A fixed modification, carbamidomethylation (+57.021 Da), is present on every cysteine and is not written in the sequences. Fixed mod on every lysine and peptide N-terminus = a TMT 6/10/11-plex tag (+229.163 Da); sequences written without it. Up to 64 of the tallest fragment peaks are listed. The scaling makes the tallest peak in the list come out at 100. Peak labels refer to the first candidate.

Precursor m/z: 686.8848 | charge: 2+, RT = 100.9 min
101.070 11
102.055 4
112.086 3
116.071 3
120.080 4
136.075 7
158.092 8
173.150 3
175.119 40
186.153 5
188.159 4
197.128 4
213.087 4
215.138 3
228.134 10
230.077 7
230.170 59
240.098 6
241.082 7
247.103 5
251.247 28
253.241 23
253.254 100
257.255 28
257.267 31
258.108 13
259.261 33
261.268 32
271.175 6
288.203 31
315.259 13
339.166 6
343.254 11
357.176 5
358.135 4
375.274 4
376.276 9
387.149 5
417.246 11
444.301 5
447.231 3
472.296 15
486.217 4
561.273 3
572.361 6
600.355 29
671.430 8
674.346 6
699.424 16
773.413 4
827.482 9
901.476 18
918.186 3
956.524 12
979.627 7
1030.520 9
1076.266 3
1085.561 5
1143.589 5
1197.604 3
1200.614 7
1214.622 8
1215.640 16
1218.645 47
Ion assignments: y1 (175.12); y2 (288.20); y3 (417.25); y5 (674.35); y6 (773.41); y7 (901.48); y8 (1030.52); b1 (343.25); b2 (472.30); b3 (600.36); b4 (699.42); b5 (827.48); b6 (956.52); b7 (1085.56); y1-NH3 (158.09); y2-NH3 (271.18); a1 (315.26); a2 (444.30); a3 (572.36); a4 (671.43); internal-EQV-H2O (339.17); internal-EQV (357.18); internal-QEE (387.15); internal-VQEE (486.22); imm(Q) (101.07); imm(E) (102.06); imm(R-NH3) (112.09); intact tag (230.17)
Leading candidate: IEQVQEEIR [99%]
Modified residues: only the fixed ones; Formula: C56[13C]4H102N15[15N]O20; Mass error: -0.8 ppm; Intensity explained: 42%; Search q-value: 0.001; Protein match: Intraflagellar transport protein 74 (MGAL_10B066030, A0A8B6GD36); Residues: 328-336; Neutral mass: 1371.755 Da

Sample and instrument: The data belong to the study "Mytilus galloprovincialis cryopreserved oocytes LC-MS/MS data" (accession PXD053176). The sample is from Mytilus galloprovincialis. The sample: material: oocytes; multiplexed conditions: seawater control, DMSO 1.5 M, ethylene glycol 1.5 M, each cryoprotectant with flash freezing or monitored slow freezing; fraction: 1. Protease for the digest: trypsin. The mass spectrometer was LTQ Orbitrap Elite.